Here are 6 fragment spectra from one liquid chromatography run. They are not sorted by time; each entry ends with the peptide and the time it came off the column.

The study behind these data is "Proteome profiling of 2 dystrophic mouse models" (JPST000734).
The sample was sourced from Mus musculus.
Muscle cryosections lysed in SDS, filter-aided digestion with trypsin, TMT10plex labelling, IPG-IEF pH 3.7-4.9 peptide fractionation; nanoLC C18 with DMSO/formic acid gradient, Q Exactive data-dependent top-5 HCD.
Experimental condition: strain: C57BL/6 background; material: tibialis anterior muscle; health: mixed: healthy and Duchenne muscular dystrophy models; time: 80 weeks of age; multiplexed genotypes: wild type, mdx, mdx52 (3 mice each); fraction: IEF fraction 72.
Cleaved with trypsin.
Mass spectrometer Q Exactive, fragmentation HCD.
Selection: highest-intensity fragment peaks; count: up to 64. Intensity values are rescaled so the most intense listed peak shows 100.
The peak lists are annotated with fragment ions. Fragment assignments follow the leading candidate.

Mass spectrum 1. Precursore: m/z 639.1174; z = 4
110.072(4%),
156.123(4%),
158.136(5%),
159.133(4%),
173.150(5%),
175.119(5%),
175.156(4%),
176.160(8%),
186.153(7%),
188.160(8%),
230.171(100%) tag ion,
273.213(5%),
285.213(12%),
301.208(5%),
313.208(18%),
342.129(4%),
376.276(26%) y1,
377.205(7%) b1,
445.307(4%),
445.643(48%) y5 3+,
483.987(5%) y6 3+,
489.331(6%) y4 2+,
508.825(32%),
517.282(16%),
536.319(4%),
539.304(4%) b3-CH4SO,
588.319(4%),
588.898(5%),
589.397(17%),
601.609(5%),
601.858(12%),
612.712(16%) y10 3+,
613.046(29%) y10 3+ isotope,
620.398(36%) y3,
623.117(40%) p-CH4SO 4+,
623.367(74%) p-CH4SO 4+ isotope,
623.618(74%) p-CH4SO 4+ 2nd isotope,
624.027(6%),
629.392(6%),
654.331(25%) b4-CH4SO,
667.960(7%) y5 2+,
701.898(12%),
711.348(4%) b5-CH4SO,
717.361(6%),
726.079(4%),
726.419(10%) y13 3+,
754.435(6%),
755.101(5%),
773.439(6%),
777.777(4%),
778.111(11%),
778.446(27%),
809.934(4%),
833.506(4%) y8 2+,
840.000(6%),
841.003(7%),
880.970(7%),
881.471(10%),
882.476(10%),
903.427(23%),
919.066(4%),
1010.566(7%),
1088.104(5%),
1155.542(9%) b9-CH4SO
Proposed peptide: (tmt)-M(ox)PEDGLSEDK(tmt)K(tmt)PFK(tmt)
Match confidence: 99%
Recorded at 33.3 min

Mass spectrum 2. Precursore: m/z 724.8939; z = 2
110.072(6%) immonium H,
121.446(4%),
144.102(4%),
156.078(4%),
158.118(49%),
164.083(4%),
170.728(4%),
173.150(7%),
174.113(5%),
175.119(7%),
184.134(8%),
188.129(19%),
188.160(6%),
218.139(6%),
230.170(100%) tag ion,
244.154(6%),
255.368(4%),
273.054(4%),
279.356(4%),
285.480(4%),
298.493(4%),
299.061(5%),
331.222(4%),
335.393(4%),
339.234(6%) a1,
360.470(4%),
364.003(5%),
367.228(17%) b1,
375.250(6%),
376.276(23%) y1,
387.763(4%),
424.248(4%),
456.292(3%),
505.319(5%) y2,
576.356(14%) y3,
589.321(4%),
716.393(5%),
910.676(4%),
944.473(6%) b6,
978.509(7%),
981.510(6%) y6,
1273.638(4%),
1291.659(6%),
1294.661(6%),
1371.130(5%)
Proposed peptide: (tmt)-HTFEEAEK(tmt)
Match confidence: 98%
Recorded at 19.4 min

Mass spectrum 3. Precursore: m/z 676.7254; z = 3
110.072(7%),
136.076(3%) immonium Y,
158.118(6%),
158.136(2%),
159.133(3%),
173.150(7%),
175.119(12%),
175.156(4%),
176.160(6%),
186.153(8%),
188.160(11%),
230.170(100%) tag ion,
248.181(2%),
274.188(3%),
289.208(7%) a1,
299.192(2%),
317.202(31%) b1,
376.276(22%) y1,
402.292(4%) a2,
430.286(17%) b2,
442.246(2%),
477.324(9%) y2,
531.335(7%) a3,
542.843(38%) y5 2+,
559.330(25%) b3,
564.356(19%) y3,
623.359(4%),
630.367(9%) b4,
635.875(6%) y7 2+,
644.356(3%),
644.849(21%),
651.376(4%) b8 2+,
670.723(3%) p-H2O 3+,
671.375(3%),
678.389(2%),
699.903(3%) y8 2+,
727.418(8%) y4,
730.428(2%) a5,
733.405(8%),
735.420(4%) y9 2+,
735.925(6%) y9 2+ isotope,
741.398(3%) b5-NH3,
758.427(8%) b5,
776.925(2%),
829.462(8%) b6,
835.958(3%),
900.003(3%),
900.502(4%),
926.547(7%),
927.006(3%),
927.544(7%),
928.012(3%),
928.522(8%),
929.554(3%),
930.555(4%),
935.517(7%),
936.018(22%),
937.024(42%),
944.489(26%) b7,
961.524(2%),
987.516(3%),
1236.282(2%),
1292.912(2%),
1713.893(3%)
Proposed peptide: (tmt)-SLEAQADK(tmt)YSTK(tmt)
Match confidence: 99%
Recorded at 30.8 min

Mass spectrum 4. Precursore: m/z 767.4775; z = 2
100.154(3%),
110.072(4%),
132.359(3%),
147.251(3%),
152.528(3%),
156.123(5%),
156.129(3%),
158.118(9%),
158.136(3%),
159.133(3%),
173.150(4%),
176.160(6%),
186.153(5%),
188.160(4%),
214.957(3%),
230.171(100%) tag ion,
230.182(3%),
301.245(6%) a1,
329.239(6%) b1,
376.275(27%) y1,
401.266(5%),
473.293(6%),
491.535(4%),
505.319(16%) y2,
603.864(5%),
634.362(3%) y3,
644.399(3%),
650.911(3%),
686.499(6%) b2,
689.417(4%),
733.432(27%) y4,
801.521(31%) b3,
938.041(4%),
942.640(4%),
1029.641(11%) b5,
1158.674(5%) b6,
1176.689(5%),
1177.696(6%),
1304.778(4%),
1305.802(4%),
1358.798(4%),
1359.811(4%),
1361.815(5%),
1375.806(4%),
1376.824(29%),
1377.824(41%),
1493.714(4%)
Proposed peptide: (tmt)-VK(tmt)DVEEK(tmt)
Match confidence: 99%
Recorded at 23.8 min

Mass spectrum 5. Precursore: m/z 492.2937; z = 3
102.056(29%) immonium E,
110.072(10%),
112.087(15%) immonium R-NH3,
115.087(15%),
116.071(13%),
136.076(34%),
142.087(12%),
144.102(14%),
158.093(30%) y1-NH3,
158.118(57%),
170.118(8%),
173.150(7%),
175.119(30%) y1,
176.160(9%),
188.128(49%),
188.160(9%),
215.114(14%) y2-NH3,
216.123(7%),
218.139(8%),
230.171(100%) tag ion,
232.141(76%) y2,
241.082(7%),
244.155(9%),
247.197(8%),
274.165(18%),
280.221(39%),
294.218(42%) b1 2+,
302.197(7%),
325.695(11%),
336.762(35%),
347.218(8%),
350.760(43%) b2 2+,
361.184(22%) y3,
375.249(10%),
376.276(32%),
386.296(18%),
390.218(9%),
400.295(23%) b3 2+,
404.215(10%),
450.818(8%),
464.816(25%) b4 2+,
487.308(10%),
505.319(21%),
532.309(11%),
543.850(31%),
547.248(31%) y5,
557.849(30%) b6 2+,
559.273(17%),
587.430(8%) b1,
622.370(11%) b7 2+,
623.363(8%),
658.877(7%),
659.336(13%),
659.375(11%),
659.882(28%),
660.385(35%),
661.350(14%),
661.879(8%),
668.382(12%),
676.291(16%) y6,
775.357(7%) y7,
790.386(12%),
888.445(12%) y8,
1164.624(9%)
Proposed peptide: (tmt)-K(tmt)LVEGEEGR
Match confidence: 99%
Recorded at 19.5 min

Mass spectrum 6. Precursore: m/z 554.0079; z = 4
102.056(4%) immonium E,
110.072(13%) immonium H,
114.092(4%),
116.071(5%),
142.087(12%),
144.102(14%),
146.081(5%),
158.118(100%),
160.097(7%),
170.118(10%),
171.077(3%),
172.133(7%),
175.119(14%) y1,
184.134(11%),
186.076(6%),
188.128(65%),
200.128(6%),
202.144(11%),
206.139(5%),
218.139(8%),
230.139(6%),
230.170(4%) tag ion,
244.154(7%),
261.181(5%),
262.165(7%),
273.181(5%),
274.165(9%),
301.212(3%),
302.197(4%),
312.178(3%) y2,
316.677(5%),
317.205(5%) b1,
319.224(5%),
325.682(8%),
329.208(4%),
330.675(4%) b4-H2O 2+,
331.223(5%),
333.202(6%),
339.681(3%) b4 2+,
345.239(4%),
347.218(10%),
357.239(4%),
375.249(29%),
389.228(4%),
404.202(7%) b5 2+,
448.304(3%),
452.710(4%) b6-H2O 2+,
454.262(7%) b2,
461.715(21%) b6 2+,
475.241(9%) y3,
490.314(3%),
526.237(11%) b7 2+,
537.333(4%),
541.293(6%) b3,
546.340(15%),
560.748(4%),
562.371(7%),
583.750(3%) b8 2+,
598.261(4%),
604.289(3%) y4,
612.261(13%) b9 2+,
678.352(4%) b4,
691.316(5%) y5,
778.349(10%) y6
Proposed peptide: (tmt)-SHSHEDEDGIVSSEYHR
Match confidence: 99%
Recorded at 15.5 min